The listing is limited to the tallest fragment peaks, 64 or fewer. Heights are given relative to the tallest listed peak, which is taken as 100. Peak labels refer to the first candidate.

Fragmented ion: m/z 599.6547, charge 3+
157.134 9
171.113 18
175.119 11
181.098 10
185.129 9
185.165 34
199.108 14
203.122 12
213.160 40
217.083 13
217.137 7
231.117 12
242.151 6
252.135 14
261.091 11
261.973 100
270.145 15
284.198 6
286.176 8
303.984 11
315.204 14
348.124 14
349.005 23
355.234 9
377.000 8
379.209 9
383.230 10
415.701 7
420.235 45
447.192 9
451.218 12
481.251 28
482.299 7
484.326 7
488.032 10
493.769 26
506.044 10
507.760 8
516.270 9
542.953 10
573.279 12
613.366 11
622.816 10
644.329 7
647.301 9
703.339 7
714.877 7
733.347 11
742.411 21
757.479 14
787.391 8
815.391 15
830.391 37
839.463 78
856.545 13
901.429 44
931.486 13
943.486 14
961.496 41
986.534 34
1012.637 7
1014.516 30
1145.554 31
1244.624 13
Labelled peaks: 175.119 y1 +R; 379.209 y3 +GF; 516.270 y4 +H; 644.329 y5 +Q; 830.391 y7 +GE; 415.701 y7(2+); 901.429 y8 +A; 451.218 y8(2+); 1014.516 y9 +L; 507.760 y9(2+); 1145.554 y10 +M; 573.279 y10(2+); 1244.624 y11 +V; 622.816 y11(2+); 714.877 y13(2+) +AL; 542.953 y15(3+) +PT; 171.113 b2 +GL; 242.151 internal LAG; 252.135 internal PTA-18; 270.145 internal PTA; 284.198 internal ALV; 286.176 internal TAL; 383.230 internal LPTA; 482.299 internal PTALV
Putative peptide: GLPTALVMLAGEQHGFR
Assignment confidence: 99%
Elemental formula: C80H129N23O22S
Intensity explained: 30%
Cleavages seen: 11 of 16
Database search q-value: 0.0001
Taxon: Chlamydomonas reinhardtii
Measured neutral mass: 1795.942 Da
Order not fixed by the main ion series: G1-L2, P3-T4, A5-L6, G11-E12, G15-F16
Probably mixed in: LVFPEEVLPR [z=2] - 213.160 b2; 484.326 y4; 613.366 y5; 742.411 y6; 839.463 y7; 986.534 y8

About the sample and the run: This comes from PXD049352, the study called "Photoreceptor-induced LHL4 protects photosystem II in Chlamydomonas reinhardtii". Sample origin: Chlamydomonas reinhardtii. Peptides were generated by digestion with trypsin. Acquisition was done on Orbitrap Exploris 480.